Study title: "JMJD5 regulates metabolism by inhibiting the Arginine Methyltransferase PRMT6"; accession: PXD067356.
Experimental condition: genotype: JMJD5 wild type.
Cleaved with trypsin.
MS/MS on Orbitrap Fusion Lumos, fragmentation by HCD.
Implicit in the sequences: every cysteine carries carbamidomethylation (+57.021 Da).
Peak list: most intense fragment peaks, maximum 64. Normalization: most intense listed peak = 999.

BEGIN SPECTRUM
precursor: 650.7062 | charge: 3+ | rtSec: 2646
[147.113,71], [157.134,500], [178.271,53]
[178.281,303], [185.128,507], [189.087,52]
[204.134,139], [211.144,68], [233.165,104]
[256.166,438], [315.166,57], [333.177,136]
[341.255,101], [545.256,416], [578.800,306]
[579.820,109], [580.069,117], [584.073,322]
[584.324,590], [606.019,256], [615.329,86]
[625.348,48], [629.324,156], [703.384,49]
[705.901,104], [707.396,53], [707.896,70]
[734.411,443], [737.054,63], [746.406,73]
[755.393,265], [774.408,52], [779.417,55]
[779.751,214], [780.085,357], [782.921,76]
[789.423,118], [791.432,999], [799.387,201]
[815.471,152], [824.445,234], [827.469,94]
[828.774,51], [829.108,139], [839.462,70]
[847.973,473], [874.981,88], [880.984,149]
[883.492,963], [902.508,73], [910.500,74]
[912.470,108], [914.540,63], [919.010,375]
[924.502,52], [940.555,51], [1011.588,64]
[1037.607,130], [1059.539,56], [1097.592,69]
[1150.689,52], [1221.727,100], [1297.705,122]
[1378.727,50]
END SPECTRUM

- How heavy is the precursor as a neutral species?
  Neutral mass: 1949.097 Da; formula: (m/z − 1.00728) × 3.

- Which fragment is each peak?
  y1 147.113
a2 157.134
b2 185.128
y2 204.134
int(PL) 211.144
b3 256.166
y3-H2O 315.166
y3 333.177
y5 545.256
y13++ 705.901
y14++ 734.411
y7 755.393
y15-NH3++ 782.921
y15++ 791.432
y16-NH3++ 839.462
y16++ 847.973
y17-NH3++ 874.981
y17++ 883.492
b18++ 902.508
y18-NH3++ 910.500
y18++ 919.010
y10 1097.592
y12 1297.705

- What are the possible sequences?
  LAALNGLSLSRVPLPDEGK (confidence 99%)